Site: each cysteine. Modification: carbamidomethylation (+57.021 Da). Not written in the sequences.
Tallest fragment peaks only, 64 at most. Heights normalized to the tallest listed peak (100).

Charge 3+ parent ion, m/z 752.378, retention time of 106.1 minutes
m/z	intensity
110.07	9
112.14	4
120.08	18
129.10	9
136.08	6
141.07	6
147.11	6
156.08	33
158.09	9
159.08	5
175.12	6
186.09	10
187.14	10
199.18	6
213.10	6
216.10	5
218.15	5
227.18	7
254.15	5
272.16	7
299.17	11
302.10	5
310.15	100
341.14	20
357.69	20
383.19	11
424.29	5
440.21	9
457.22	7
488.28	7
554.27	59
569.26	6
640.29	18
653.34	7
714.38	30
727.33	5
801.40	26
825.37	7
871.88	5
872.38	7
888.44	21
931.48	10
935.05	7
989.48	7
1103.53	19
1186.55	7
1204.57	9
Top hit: NAPQDVEAILTNTSSPEIAER
ID confidence: almost certain, 99%
Calculated mass: 2254.1077 Da
Share of listed intensity explained: 35%
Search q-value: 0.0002
Stretches of unproven order: N1-A2, P3-A8, P16-E17, I18-E20
Labelled peaks: a2 (158.09), y1 (175.12), b2 (186.09), int. PQD (341.14), y6²⁺ (357.69), int. PQDV (440.21), y4 (488.28), int. PQDVEA (640.29), y6 (714.38), y7 (801.40), b8 (825.37), y8 (888.44), y9 (989.48), y10 (1103.53), y11 (1204.57)

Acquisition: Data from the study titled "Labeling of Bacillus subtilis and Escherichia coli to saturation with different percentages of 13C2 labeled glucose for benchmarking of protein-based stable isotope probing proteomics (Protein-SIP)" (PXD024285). Species listed for the study: Escherichia coli and Bacillus subtilis subsp. subtilis 6051-HGW. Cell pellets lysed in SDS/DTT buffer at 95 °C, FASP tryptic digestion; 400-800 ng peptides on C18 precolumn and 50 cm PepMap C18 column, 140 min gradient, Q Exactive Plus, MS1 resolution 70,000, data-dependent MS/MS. Sample conditions: strain: K12; material: cells; medium: M9 minimal medium with glucose; treatment: glucose-2-13C labeling; dose: 0% 13C2 glucose (natural abundance). Proteolysis: trypsin. Spectra were acquired by HCD fragmentation; the instrument was Q Exactive Plus.